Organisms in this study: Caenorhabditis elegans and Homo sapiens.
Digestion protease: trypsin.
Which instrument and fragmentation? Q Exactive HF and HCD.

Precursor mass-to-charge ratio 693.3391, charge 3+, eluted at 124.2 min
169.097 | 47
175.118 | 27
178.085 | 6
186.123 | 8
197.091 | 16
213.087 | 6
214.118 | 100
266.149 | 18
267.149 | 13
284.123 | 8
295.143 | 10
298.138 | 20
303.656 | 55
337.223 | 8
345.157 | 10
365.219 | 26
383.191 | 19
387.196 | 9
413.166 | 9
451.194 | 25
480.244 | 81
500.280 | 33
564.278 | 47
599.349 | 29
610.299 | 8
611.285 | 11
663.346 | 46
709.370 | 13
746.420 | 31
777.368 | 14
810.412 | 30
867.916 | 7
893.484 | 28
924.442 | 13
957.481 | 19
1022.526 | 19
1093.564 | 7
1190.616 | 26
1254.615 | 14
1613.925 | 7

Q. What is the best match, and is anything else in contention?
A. VNMPPAVDPAEFFVLM(ox)ER, 99%

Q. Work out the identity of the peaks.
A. 169.097 (PA internal) | 175.118 (y1) | 186.123 (a2) | 197.091 (b2-NH3) | 213.087 (DP internal) | 214.118 (b2) | 266.149 (PPA internal) | 267.149 (FF-CO internal) | 284.123 (DPA internal) | 295.143 (FF internal) | 298.138 (PAE internal) | 345.157 (b3) | 365.219 (PPAV internal) | 383.191 (PAVD internal) | 387.196 (y3-CH4SO) | 413.166 (DPAE internal) | 451.194 (y3) | 480.244 (PPAVD internal) | 500.280 (y4-CH4SO) | 564.278 (y4) | 599.349 (y5-CH4SO) | 610.299 (b6) | 663.346 (y5) | 709.370 (b7) | 746.420 (y6-CH4SO) | 810.412 (y6) | 893.484 (y7-CH4SO) | 924.442 (y16-NH3^2) | 957.481 (y7) | 1022.526 (y8-CH4SO) | 1093.564 (y9-CH4SO) | 1190.616 (y10-CH4SO) | 1254.615 (y10)

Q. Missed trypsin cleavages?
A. Zero.

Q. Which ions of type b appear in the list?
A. b2, b3, b6 and b7.